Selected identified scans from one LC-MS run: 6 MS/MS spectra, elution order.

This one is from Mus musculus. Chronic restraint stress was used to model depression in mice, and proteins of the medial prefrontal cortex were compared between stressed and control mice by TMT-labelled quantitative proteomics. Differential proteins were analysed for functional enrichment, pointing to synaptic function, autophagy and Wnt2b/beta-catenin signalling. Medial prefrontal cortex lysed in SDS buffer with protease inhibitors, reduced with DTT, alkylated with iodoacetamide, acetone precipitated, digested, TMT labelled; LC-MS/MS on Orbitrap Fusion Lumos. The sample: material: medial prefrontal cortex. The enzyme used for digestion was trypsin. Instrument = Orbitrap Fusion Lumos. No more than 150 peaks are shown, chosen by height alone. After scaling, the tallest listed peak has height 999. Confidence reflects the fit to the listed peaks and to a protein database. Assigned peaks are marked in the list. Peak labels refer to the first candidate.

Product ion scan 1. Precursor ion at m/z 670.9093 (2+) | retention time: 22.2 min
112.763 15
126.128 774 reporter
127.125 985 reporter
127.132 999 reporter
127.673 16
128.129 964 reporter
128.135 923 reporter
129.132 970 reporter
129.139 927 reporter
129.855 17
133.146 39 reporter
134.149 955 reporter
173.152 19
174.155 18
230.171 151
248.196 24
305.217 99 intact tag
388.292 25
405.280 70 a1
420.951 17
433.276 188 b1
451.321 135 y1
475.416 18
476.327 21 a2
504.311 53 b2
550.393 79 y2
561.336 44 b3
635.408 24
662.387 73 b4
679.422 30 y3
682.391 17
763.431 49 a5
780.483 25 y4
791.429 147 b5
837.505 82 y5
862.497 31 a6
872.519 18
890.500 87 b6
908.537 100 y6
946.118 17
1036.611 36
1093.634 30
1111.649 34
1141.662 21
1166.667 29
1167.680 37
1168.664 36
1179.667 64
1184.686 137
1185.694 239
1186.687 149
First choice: (+304.21)-QAGTEVK(+304.21) (99%)

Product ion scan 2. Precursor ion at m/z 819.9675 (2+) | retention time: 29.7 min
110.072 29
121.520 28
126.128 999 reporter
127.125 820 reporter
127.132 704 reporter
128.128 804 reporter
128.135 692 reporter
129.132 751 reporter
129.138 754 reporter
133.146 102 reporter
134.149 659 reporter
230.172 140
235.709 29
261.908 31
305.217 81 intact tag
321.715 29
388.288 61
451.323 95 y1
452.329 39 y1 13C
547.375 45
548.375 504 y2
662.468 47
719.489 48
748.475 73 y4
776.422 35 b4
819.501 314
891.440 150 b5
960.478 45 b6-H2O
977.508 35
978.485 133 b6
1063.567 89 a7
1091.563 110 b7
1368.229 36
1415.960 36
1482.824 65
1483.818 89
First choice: (+42.01)-ADDK(+304.21)DSLPK(+304.21) (99%)

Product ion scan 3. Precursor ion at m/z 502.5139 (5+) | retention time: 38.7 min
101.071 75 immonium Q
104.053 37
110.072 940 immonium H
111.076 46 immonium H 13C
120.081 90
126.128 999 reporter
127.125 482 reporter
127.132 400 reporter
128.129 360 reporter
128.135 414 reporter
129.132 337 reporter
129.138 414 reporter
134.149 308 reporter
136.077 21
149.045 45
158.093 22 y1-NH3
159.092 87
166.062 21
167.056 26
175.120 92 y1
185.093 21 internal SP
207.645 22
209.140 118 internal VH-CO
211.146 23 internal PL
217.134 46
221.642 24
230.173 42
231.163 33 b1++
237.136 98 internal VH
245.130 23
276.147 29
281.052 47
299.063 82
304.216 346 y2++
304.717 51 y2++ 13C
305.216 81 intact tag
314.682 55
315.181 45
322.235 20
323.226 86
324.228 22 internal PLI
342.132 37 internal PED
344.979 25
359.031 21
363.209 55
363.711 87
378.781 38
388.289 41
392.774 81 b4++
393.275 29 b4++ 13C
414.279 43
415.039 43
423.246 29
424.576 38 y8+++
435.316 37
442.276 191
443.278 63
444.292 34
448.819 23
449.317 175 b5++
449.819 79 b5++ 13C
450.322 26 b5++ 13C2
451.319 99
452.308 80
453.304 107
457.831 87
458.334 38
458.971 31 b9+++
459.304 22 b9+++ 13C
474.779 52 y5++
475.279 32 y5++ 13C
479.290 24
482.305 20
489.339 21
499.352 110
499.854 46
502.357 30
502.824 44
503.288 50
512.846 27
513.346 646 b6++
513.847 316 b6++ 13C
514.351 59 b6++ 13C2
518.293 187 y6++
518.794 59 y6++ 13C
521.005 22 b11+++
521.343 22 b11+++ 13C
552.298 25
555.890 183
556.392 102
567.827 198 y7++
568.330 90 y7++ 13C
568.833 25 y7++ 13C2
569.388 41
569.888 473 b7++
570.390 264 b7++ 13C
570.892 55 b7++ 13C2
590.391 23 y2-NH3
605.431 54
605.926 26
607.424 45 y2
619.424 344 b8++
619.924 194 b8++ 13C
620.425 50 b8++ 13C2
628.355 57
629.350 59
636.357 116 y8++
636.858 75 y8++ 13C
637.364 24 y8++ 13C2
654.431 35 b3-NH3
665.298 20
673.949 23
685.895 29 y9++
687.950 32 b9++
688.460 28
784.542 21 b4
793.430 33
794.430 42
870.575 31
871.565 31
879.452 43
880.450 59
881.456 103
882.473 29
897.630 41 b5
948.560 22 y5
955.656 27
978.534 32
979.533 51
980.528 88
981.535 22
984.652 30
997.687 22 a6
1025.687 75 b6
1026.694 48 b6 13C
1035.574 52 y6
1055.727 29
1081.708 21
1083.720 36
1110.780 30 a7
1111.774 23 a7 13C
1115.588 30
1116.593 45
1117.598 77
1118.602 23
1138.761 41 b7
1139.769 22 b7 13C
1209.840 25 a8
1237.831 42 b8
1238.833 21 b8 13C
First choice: (+304.21)-RPLILQLVHVSPEDK(+304.21)R (99%)

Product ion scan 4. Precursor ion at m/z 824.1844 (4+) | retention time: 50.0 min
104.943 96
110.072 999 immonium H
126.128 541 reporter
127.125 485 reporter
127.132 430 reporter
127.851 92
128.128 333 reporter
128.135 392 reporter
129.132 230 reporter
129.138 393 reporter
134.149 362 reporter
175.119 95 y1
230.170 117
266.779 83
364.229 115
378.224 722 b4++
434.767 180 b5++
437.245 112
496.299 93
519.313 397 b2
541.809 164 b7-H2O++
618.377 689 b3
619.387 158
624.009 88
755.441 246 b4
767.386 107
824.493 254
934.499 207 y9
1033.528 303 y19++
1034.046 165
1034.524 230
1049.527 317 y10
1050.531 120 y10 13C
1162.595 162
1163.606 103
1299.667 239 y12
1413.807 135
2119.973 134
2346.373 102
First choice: (+304.21)-VDVHIMTQPPSGEWLHLDTLVTNSSGR (90%)

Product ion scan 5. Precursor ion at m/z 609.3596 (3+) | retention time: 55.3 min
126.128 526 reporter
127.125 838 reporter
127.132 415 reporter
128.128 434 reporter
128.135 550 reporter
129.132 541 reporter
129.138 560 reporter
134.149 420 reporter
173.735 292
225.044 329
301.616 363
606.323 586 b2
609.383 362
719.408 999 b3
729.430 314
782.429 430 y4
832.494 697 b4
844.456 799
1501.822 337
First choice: (+304.21)-WDILLVSDEK(+304.21) (90%)

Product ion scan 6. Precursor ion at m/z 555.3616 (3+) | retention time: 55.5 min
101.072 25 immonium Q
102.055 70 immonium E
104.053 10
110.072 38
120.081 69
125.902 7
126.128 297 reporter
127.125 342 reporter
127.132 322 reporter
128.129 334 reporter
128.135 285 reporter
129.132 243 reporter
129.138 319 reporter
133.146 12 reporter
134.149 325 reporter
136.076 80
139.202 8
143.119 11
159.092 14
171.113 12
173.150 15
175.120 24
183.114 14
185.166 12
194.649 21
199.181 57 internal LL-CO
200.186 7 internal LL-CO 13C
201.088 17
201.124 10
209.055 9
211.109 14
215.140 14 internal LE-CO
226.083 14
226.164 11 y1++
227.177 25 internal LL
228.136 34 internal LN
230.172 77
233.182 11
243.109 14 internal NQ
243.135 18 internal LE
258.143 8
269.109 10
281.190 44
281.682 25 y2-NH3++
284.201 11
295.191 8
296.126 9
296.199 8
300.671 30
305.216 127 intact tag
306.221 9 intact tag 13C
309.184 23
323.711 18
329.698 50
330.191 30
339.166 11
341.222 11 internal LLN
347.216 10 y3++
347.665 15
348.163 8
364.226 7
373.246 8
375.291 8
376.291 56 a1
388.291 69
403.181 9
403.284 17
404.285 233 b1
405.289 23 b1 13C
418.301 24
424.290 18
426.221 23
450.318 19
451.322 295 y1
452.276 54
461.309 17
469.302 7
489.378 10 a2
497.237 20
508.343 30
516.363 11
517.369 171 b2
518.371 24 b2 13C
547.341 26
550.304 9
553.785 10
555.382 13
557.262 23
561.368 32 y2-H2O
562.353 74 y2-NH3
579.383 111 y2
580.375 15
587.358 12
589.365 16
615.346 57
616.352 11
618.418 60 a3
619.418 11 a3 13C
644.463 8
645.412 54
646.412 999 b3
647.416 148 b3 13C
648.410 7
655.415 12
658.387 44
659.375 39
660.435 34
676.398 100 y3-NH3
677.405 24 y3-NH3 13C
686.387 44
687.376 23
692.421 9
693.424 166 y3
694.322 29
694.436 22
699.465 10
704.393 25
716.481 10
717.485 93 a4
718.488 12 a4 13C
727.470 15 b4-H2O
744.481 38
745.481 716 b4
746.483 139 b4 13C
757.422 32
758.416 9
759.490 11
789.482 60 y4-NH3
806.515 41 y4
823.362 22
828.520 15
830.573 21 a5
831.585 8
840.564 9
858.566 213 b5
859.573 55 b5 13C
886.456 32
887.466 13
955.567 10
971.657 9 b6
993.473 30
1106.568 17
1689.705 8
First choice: (+304.21)-VLEVLLNQK(+304.21) (99%)
Probably mixed in: (+304.21)-FYAAEIILGLEHMHNR (4+), giving y1 175.120, y3 426.221, y4 557.262, b2 615.346, b3 686.387, y5 694.322, b4 757.422, y6 823.362, y8 993.473